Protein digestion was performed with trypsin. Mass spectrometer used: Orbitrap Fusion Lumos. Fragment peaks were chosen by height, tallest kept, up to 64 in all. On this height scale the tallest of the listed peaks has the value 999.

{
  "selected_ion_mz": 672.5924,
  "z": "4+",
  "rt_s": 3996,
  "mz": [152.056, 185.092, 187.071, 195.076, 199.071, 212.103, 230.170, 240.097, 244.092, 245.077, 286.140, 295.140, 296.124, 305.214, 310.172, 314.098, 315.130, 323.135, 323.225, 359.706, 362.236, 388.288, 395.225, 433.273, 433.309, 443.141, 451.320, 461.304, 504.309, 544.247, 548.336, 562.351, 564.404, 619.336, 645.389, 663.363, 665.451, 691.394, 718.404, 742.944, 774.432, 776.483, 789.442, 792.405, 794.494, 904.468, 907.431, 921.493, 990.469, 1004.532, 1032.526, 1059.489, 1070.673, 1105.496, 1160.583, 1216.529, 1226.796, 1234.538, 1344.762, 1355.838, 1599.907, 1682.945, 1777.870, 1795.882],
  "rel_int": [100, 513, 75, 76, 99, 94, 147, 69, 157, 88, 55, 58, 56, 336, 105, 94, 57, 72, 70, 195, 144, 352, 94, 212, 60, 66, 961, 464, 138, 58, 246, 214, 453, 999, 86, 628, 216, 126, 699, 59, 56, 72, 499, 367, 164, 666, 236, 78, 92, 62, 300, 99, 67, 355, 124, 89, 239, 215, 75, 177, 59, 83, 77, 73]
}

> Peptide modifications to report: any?
Yes, the peptide is modified: a TMTpro tag on the N-terminus, phosphorylation on T7, a TMTpro tag on K11 and a TMTpro tag on K15.

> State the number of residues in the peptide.
15 residues in total.

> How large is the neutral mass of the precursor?
A neutral mass of 2686.340 Da follows from (m/z − 1.00728) × 4.

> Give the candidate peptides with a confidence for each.
* [TMTpro]-GVSDEDT[Phospho]DEEK[TMTpro]ETLK[TMTpro]	99%

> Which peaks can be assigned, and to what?
int DE at 245.077, whole tag at 305.214, b1 at 362.236, a2 at 433.309, y1 at 451.320, b2 at 461.304, b3 at 548.336, int EK[TMTpro] at 562.351, y2 at 564.404, b4 at 663.363, y3 at 665.451, int EEK[TMTpro] at 691.394, y7²⁺ at 742.944, y4-H2O at 776.483, b5 at 792.405, y4 at 794.494, b6 at 907.431, b7-H3PO4 at 990.469, b8-H3PO4 at 1105.496, y5 at 1226.796, b9-H3PO4 at 1234.538, y6 at 1355.838, y8 at 1599.907, y9-H3PO4 at 1682.945, b11-H3PO4 at 1795.882

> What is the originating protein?
Rab GTPase-activating protein 1 (Rabgap1, A2AWA9), residues 985 to 999.

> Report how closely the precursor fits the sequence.
From the calculated m/z, 672.5925, an error of -0.1 ppm follows.

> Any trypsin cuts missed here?
1 missed, following K11.

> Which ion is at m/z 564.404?
The ion at m/z 564.404 is y2, corresponding to the last 2 residues (LK), charge 1+.